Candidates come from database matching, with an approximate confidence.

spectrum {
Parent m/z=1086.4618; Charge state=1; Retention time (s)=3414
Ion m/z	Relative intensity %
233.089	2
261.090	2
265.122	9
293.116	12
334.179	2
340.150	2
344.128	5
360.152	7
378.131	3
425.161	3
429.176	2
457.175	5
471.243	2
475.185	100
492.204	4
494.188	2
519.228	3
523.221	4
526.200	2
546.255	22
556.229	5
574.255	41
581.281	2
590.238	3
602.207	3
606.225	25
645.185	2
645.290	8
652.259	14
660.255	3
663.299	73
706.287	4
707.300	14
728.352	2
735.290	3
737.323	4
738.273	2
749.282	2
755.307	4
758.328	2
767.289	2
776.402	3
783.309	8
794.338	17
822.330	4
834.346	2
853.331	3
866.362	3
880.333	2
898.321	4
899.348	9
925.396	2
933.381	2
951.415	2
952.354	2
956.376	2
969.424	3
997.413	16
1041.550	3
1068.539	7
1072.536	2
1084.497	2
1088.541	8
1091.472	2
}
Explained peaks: y6 at 663.299 | y7 +M at 794.338 | b2 +YE at 293.116 | b6 at 783.309 | b7 +D at 898.321 | b8 +V at 997.413 | y6-18 at 645.290 | b7-18 at 880.333 | a2 at 265.122 | a6 at 755.307 | internal MPD at 344.128 | internal PDF at 360.152 | internal DFD at 378.131 | internal PDFD at 475.185 | internal PDFDV at 574.255
Proposed sequence: YEMPDFDVA - 0.99
Chemical formula: C49H67N9O17S
Theoretical neutral mass: 1085.4376 Da
Explained intensity: 59%
From protein: DNA-directed RNA polymerase II subunit RPB1 (POLR2A, P24928)
Measured neutral mass: 1085.455 Da
Order not shown by the fragments: Y1-E2, P4-F6

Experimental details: Sample origin: Homo sapiens. Conditions of this sample: material: pancreatic islets; clinical group: non-diabetic donor; treatment: none (untreated); extract: HLA class I-bound peptides (W6/32 immunoprecipitation). No protease was added before measurement. Acquired on timsTOF SCP.